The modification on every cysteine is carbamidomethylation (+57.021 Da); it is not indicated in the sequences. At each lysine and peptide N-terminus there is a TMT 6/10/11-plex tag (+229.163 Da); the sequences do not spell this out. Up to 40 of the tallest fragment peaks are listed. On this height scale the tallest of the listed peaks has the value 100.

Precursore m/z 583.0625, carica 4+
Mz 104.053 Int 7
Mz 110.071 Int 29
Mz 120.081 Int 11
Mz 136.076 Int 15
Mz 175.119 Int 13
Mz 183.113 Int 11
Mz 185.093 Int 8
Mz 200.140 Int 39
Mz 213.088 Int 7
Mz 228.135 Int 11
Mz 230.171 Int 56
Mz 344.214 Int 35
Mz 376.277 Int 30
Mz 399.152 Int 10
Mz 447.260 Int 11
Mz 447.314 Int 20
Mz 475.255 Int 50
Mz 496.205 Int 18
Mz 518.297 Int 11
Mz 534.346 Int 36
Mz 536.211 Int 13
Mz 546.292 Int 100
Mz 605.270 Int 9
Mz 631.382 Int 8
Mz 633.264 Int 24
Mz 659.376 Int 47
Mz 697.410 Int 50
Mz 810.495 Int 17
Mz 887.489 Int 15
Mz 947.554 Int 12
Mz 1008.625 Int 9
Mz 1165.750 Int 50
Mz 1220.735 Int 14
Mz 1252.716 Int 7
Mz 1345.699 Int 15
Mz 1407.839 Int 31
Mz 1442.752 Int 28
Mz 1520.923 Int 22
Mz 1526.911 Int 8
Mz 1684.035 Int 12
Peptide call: NMAILDPPDADHLYSAK
Chance of being right: 99%
Modified residues: only the fixed ones | Elemental formula: C98[13C]8H167N23[15N]2O31S | Theoretical neutral mass: 2328.2190 Da | Mass error: +0.8 ppm | Intensity explained: 73% | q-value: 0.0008 | From protein: Cell division cycle and apoptosis regulator protein 1 (CCAR1, Q8IX12) | Residues: 432-448 | Organism: Homo sapiens
What each peak is:
- y1, 376.277
- y2, 447.314
- y3, 534.346
- y4, 697.410
- y5, 810.495
- y6, 947.554
- y10, 1345.699
- y11, 1442.752
- b1, 344.214
- b2, 475.255
- b3, 546.292
- b4, 659.376
- b6, 887.489
- a2, 447.260
- a3, 518.297
- a4, 631.382
- DP-CO internal, 185.093
- DP internal, 213.088
- PDAD internal, 399.152
- PPDAD internal, 496.205
- PDADH internal, 536.211
- PPDADH internal, 633.264
- immonium M, 104.053
- immonium H, 110.071
- immonium Y, 136.076
- tag ion, 230.171

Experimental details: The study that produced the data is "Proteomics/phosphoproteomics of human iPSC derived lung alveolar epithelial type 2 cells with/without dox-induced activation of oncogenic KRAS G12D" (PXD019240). Species of origin: Homo sapiens. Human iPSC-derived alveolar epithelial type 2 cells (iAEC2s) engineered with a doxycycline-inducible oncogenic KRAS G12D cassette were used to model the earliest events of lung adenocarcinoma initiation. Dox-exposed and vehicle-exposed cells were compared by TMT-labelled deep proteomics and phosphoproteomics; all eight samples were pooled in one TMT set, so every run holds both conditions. Experimental condition: strain: iPSC line with NKX2-1 GFP and SFTPC tdTomato reporters; material: iPSC-derived alveolar epithelial type 2 cells; genotype: doxycycline-inducible KRAS G12D in AAVS1; extract: whole proteome; tmt mix: doxycycline vs vehicle. Proteins were digested with trypsin. The instrument used was Q Exactive HF-X. The software merged each recognised isotope cluster into one peak at charge 1.